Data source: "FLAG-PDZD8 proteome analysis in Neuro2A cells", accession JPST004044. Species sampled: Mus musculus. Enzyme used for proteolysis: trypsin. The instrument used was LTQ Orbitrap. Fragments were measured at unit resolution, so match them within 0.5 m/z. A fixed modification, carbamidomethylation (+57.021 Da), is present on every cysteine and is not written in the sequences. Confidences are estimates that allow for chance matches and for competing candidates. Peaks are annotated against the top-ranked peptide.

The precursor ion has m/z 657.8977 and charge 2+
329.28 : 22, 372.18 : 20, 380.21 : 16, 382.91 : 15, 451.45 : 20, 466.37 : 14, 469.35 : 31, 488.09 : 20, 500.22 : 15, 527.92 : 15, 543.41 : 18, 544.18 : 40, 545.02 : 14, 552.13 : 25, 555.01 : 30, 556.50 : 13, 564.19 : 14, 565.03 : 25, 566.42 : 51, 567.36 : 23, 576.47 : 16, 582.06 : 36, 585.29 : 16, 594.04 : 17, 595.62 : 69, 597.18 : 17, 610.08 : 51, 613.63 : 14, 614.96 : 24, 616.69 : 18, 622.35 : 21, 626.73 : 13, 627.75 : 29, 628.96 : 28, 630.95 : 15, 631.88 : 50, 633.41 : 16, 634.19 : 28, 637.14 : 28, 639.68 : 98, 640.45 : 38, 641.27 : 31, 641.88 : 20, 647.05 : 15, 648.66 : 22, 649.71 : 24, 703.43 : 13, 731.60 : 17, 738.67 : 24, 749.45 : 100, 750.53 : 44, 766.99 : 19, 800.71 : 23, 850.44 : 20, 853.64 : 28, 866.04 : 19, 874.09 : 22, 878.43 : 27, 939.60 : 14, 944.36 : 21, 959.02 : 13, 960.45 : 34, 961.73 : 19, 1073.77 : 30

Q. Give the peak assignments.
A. 372.18 -> y3 +PQK; 469.35 -> y4 +P; 566.42 -> y5 +P; 703.43 -> y6 +H; 960.45 -> y9 +SGI; 1073.77 -> y10 +I; 594.04 -> y11++ +L; 749.45 -> b7; 731.60 -> b7-H2O; 567.36 -> y5 iso1; 750.53 -> b7 iso1

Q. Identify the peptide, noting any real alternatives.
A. KLISGIHPPPQK
Certainty: 0.98
Close rivals: none

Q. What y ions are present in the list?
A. y3, y4, y5, y6, y9, y10 and y11.

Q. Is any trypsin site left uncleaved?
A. Yes: after K1 (1 in all).

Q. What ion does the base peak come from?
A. The identity of the m/z 749.45 peak is b7: the first 7 residues (KLISGIH), charge 1+.